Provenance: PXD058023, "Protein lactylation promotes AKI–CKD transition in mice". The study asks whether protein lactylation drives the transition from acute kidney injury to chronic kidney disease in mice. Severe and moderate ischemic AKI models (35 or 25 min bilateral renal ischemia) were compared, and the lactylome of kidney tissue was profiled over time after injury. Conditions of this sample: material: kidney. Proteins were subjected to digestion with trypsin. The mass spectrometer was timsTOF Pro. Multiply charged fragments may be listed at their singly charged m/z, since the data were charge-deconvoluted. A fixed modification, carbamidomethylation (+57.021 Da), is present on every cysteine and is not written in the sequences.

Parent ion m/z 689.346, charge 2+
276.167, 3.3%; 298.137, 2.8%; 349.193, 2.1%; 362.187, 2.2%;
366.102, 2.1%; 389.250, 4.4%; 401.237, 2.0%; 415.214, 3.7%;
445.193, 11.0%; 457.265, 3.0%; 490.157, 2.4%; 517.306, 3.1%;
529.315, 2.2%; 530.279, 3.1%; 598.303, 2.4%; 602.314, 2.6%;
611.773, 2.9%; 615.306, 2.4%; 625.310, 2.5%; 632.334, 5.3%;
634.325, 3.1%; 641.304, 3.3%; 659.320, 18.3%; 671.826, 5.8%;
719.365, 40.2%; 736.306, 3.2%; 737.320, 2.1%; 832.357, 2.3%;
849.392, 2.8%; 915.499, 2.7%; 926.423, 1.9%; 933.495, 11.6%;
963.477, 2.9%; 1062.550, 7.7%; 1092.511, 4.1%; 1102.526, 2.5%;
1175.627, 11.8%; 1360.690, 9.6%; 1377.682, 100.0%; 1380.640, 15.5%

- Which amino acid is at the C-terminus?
  Arginine, symbol R.

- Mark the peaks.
  y_2+ = 276.17, b_3-H2O+ = 298.14, y_3+ = 389.25, b_4+ = 445.19, internal-LEK(hib) = 457.27, y_4+ = 517.31, y_5-NH3+ = 615.31, y_5+ = 632.33, b_5-H2O+ = 641.30, b_5+ = 659.32, y_6+ = 719.37, y_7-H2O+ = 915.50, y_7+ = 933.50, y_8+ = 1062.55, b_9+ = 1102.53, y_9+ = 1175.63, parent+ = 1377.68

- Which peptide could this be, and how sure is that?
  DSLEK(hib)SDQLTR, 90%

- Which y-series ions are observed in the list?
  y2, y3, y4, y5, y6, y7, y8 and y9.

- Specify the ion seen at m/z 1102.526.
  The signal at m/z 1102.526 corresponds to b_9+, namely the first 9 residues (DSLEKSDQL), charge 1+.

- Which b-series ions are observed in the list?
  b4, b5 and b9.